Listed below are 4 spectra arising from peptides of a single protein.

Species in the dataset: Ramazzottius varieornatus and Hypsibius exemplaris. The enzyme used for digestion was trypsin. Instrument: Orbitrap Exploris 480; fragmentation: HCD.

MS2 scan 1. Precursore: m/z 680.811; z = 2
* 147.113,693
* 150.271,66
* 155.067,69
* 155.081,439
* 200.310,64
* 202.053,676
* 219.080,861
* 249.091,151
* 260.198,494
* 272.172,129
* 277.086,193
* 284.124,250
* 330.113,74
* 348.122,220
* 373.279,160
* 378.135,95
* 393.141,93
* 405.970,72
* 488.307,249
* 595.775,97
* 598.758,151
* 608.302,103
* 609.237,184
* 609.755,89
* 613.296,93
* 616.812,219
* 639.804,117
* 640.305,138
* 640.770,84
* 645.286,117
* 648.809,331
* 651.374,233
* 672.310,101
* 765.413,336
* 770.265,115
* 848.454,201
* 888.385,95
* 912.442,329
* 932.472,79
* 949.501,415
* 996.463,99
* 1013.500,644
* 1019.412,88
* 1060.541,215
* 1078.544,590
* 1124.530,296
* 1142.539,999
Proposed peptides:
1) AM[+15.9949]ETM[+15.9949]NYDILK - very strong, 99%
Assignments: 147.113 y1 +K, 260.198 y2 +L, 373.279 y3 +I, 488.307 y4 +D, 651.374 y5 +Y, 765.413 y6 +N, 912.442 y7 +M[+15.9949], 1013.500 y8 +T, 1142.539 y9 +E, 645.286 y10^2+ +M[+15.9949], 219.080 b2 +AM[+15.9949], 348.122 b3 +E, 848.454 y7-64, 949.501 y8-64, 996.463 y8-17, 1078.544 y9-64, 1124.530 y9-18, 613.296 y10-64^2+, 155.081 b2-64, 284.124 b3-64, 330.113 b3-18, 648.809 precursor-64^2+, 249.091 int. TM[+15.9949], 277.086 int. M[+15.9949]E, 378.135 int. M[+15.9949]ET, 393.141 int. NYD

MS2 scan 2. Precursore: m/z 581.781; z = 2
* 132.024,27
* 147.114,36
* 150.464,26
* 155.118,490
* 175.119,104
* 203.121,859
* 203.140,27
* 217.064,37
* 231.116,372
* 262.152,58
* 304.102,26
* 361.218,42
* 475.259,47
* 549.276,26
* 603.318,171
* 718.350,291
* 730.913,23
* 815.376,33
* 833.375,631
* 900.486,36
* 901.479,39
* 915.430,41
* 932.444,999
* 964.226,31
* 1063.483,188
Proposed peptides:
1) VMVDDQNVSR - very strong, 99%
Assignments: 175.119 y1 +R, 262.152 y2 +S, 361.218 y3 +V, 475.259 y4 +N, 603.318 y5 +Q, 718.350 y6 +D, 833.375 y7 +D, 932.444 y8 +V, 1063.483 y9 +M, 231.116 b2 +VM, 203.121 a2

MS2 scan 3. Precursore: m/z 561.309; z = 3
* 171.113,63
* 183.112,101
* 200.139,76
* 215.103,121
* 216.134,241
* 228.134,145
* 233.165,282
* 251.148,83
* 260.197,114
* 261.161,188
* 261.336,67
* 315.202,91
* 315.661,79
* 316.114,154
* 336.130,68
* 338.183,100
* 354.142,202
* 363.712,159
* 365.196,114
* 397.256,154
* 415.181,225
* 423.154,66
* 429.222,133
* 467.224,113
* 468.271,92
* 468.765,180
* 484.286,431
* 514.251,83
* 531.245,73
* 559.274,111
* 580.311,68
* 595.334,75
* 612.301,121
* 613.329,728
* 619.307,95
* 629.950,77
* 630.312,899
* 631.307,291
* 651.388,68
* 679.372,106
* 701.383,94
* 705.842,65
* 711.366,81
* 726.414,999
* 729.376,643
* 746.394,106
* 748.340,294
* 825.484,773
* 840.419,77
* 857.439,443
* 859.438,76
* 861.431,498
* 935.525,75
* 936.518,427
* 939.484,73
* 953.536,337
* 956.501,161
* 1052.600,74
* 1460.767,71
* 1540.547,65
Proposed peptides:
1) SKVDEAVQVLESHLK - very strong, 99%
Assignments: 260.197 y2 +LK, 397.256 y3 +H, 484.286 y4 +S, 613.329 y5 +E, 726.414 y6 +L, 363.712 y6^2+, 825.484 y7 +V, 953.536 y8 +Q, 1052.600 y9 +V, 216.134 b2 +SK, 315.202 b3 +V, 559.274 b5 +DE, 630.312 b6 +A, 315.661 b6^2+, 729.376 b7 +V, 365.196 b7^2+, 857.439 b8 +Q, 429.222 b8^2+, 956.501 b9 +V, 935.525 y8-18, 936.518 y8-17, 468.271 y8-18^2+, 468.765 y8-17^2+, 612.301 b6-18, 711.366 b7-18, 840.419 b8-17, 939.484 b9-17, 701.383 a7, 171.113 int. AV, 200.139 int. VQ-28, 215.103 int. VD, 228.134 int. VQ, 251.148 int. HL, 316.114 int. DEA, 336.130 int. ESH-18, 338.183 int. SHL, 354.142 int. ESH, 415.181 int. VDEA, 467.224 int. LESH

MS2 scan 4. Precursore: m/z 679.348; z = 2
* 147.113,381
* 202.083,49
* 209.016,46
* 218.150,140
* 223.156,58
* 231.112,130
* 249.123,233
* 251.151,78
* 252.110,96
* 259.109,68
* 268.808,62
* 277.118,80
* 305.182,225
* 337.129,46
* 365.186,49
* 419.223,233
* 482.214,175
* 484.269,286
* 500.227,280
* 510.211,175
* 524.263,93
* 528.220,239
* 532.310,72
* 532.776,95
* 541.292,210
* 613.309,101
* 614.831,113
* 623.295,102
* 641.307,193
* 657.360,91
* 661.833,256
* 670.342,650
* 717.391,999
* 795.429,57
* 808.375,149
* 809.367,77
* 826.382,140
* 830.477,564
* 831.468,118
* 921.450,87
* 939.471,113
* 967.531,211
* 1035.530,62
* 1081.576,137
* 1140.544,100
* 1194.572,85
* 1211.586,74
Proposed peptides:
1) EFNHLGQINSAK - very strong, 99%
Assignments: 147.113 y1 +K, 218.150 y2 +A, 305.182 y3 +S, 419.223 y4 +N, 532.310 y5 +I, 717.391 y7 +GQ, 830.477 y8 +L, 967.531 y9 +H, 484.269 y9^2+, 1081.576 y10 +N, 541.292 y10^2+, 614.831 y11^2+ +F, 277.118 b2 +EF, 528.220 b4 +NH, 641.307 b5 +L, 826.382 b7 +GQ, 939.471 b8 +I, 1140.544 b10 +NS, 1211.586 b11 +A, 532.776 y10-17^2+, 259.109 b2-18, 510.211 b4-18, 623.295 b5-18, 808.375 b7-18, 809.367 b7-17, 921.450 b8-18, 249.123 a2, 500.227 a4, 613.309 a5, 670.342 precursor-18^2+, 202.083 int. NS, 223.156 int. HL-28, 251.151 int. HL, 252.110 int. NH

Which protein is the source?
Polyadenylate-binding protein (RvY_14542-1, A0A1D1VTE2, Ramazzottius varieornatus).

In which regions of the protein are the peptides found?
AMETMNYDILK (68-78), VMVDDQNVSR (222-231), EFNHLGQINSAK (315-326), SKVDEAVQVLESHLK (648-662).

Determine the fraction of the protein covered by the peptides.
Together they cover 48 out of 692 residues (7%).